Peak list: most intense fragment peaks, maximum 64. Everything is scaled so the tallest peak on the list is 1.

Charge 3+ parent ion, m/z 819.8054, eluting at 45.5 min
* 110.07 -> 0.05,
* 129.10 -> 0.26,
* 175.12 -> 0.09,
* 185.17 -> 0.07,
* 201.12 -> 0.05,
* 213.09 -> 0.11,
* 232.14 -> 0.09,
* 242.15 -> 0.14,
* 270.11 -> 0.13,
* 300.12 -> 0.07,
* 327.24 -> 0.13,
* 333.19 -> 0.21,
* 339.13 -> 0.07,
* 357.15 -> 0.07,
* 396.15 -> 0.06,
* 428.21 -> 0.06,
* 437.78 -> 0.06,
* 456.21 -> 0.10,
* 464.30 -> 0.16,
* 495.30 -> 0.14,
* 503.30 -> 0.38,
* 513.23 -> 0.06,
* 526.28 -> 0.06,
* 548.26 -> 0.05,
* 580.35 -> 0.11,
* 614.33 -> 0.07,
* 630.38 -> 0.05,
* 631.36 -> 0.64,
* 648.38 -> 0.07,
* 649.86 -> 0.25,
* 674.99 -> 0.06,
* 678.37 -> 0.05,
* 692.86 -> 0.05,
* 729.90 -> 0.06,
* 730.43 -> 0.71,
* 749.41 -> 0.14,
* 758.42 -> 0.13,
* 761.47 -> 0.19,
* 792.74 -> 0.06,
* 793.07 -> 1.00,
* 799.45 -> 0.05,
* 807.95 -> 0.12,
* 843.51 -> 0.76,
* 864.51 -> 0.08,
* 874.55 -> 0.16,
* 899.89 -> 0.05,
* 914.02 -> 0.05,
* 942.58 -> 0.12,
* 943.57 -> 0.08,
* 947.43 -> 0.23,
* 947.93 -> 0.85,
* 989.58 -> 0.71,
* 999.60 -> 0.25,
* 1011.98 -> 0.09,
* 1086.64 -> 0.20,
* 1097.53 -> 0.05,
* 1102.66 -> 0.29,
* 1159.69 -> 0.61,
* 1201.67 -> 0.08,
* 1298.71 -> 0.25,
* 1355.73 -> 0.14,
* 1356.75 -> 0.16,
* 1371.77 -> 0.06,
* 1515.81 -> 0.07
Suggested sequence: RPPLPSLLDLGPDSGVLVQGLTGR
Reliability: secure, 99%
PTMs: none | Chemical formula: C109H185N31O33 | Theoretical neutral mass: 2456.3751 Da | Share of listed intensity explained: 69% | Bond coverage: 18 of 23 | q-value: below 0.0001 | Protein match: Succinyl-CoA synthetase subunit beta (C3Y92_08670, A0A4P6HJB6) | Residues: 409-432 | Stretches of unproven order: R1-L4, P5-S6, G20-L21
Fragment matches:
* 110.07 -> 0.05 unknown,
* 129.10 -> 0.26 unknown,
* 175.12 -> 0.09 y1,
* 185.17 -> 0.07 unknown,
* 201.12 -> 0.05 int(SL),
* 213.09 -> 0.11 int(PD),
* 232.14 -> 0.09 y2,
* 242.15 -> 0.14 unknown,
* 270.11 -> 0.13 int(GPD),
* 300.12 -> 0.07 int(PDS),
* 327.24 -> 0.13 unknown,
* 333.19 -> 0.21 y3,
* 339.13 -> 0.07 unknown,
* 357.15 -> 0.07 int(GPDS),
* 396.15 -> 0.06 unknown,
* 428.21 -> 0.06 unknown,
* 437.78 -> 0.06 b8^2,
* 456.21 -> 0.10 int(PDSGV),
* 464.30 -> 0.16 b4,
* 495.30 -> 0.14 b9^2,
* 503.30 -> 0.38 y5,
* 513.23 -> 0.06 unknown,
* 526.28 -> 0.06 unknown,
* 548.26 -> 0.05 unknown,
* 580.35 -> 0.11 b11^2,
* 614.33 -> 0.07 y6-NH3,
* 630.38 -> 0.05 b6-H2O,
* 631.36 -> 0.64 y6,
* 648.38 -> 0.07 b6,
* 649.86 -> 0.25 y13^2,
* 674.99 -> 0.06 unknown,
* 678.37 -> 0.05 y14^2,
* 692.86 -> 0.05 unknown,
* 729.90 -> 0.06 b14^2,
* 730.43 -> 0.71 y7,
* 749.41 -> 0.14 b15-H2O^2,
* 758.42 -> 0.13 b15^2,
* 761.47 -> 0.19 b7,
* 792.74 -> 0.06 unknown,
* 793.07 -> 1.00 unknown,
* 799.45 -> 0.05 b16-NH3^2,
* 807.95 -> 0.12 b16^2,
* 843.51 -> 0.76 y8,
* 864.51 -> 0.08 b17^2,
* 874.55 -> 0.16 b8,
* 899.89 -> 0.05 unknown,
* 914.02 -> 0.05 b18^2,
* 942.58 -> 0.12 y9,
* 943.57 -> 0.08 unknown,
* 947.43 -> 0.23 unknown,
* 947.93 -> 0.85 unknown,
* 989.58 -> 0.71 b9,
* 999.60 -> 0.25 y10,
* 1011.98 -> 0.09 unknown,
* 1086.64 -> 0.20 y11,
* 1097.53 -> 0.05 unknown,
* 1102.66 -> 0.29 b10,
* 1159.69 -> 0.61 b11,
* 1201.67 -> 0.08 y12,
* 1298.71 -> 0.25 y13,
* 1355.73 -> 0.14 y14,
* 1356.75 -> 0.16 unknown,
* 1371.77 -> 0.06 b13,
* 1515.81 -> 0.07 b15

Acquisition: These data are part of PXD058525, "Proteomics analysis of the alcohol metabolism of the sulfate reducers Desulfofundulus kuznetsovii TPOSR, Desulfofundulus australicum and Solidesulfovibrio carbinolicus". Mid-exponential cells pelleted, sonicated, reduced (DTT), urea-denatured, acrylamide-alkylated, protein aggregation capture on magnetic beads, on-bead trypsin digestion, C8 cleanup; label-free nLC-MS/MS on Orbitrap Exploris 480. Recorded for this sample: material: cells; genotype: wild type; treatment: electron donor: methanol; dose: 20 mM; medium: sulfate basal medium with cobalt and vitamin B12; time: mid-exponential phase. The sample was digested using trypsin. Precursors were fragmented using HCD; instrument: Orbitrap Exploris 480.